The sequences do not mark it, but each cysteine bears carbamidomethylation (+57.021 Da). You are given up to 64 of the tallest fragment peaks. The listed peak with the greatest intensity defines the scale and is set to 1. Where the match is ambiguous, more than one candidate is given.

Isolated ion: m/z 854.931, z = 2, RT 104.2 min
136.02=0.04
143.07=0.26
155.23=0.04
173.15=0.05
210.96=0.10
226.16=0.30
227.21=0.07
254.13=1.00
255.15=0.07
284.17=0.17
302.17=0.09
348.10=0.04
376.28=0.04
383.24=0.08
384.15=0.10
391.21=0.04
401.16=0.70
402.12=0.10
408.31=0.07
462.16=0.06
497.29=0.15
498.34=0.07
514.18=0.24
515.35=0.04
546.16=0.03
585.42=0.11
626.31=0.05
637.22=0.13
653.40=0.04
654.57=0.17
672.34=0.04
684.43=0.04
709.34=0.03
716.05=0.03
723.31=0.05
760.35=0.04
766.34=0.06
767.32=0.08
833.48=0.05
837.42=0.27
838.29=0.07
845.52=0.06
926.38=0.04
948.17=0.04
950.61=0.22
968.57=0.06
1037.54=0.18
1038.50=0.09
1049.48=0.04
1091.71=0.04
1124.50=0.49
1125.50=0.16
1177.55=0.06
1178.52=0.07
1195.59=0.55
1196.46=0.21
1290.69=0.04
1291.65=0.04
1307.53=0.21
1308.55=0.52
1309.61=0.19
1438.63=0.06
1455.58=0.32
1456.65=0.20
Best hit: [Delta:H(2)C(2)]-VQFIASSIAENDNFK
Certainty: highly likely
Next best: none
Bond coverage: 10 of 14; Protein: Vitellogenin 2 (vtg2, Q1MTC4); Position in protein: 1198-1212; Measured neutral mass: 1707.847 Da; Residues the ladder does not order: V1-Q2, N11-D12, N13-K15
Explained peaks: 408.31: y3, 637.22: y5, 766.34: y6, 837.42: y7, 950.61: y8, 1037.54: y9, 1124.50: y10, 1195.59: y11, 1308.55: y12, 1455.58: y13, 254.13: b2, 401.16: b3, 514.18: b4, 585.42: b5, 672.34: b6, 391.21: y3-17, 1177.55: y11-18, 1178.52: y11-17, 1290.69: y12-18, 1438.63: y13-17, 383.24: b3-18, 384.15: b3-17, 497.29: b4-17, 926.38: b9-17, 226.16: a2, 654.57: b6-18 or y12(2+), 402.12: b3+i, 498.34: b4-17+i, 515.35: b4+i, 838.29: y7+i, 1038.50: y9+i, 1125.50: y10+i, 1196.46: y11+i, 1309.61: y12+i, 1456.65: y13+i

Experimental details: organism=Danio rerio. Experimental condition: material: extracellular vesicles. Enzyme: trypsin. The measurements used LTQ Orbitrap as the mass spectrometer and HCD for fragmentation. Fragment m/z values are accurate only to about 0.5.